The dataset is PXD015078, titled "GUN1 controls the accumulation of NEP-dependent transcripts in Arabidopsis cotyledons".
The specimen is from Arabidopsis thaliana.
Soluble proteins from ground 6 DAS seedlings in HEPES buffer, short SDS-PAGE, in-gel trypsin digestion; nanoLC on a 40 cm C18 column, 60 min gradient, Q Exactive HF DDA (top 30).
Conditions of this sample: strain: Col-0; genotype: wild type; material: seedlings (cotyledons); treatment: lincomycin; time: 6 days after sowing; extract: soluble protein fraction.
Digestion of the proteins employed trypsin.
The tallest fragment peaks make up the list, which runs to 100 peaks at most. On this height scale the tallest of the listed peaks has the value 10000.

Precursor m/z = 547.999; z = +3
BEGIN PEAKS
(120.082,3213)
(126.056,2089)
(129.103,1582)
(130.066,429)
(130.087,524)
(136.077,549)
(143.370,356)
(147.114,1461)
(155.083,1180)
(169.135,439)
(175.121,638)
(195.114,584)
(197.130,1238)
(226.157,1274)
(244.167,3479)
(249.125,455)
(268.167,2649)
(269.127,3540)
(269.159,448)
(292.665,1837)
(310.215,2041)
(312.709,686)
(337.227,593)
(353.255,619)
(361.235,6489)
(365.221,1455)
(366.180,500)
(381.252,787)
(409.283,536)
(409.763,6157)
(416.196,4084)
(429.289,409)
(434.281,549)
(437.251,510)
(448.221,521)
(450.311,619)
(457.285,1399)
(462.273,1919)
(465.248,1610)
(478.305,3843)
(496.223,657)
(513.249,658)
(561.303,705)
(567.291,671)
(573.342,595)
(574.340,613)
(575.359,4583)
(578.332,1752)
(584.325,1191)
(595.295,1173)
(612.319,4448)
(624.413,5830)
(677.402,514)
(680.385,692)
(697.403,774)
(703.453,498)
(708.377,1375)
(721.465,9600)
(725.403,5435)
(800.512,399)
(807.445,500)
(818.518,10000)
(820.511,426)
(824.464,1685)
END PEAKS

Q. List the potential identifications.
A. FPGNPVLVPPPGILPK
Estimated probability: 99%

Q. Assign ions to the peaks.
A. 818.518 y8; 721.465 y7; 361.235 y7 2+; 409.763 y8 2+; 624.413 y6; 725.403 b7; 575.359 internal-PPPGIL; 612.319 b6; 416.196 b4; 478.305 internal-PPGIL; 269.127 internal-PGN; 244.167 y2; 120.082 immonium F; 268.167 internal-PGI; 310.215 internal-PVL; 462.273 internal-PPPGI; 578.332 internal-PGNPVL; 824.464 b8; 465.248 internal-PGNPV; 129.103 y1-H2O; 147.114 y1; 365.221 internal-PPGI; 708.377 b7-NH3; 226.157 y2-H2O; 197.130 internal-PV; 584.325 a6; 155.083 internal-PG; 595.295 b6-NH3; 381.252 internal-PGIL; 697.403 a7; 312.709 y6 2+; 513.249 b5; 496.223 b5-NH3; 195.114 internal-PP; 409.283 internal-PVLV; 130.087 y1-NH3; 366.180 internal-PGNP; 807.445 b8-NH3; 169.135 internal-PV-CO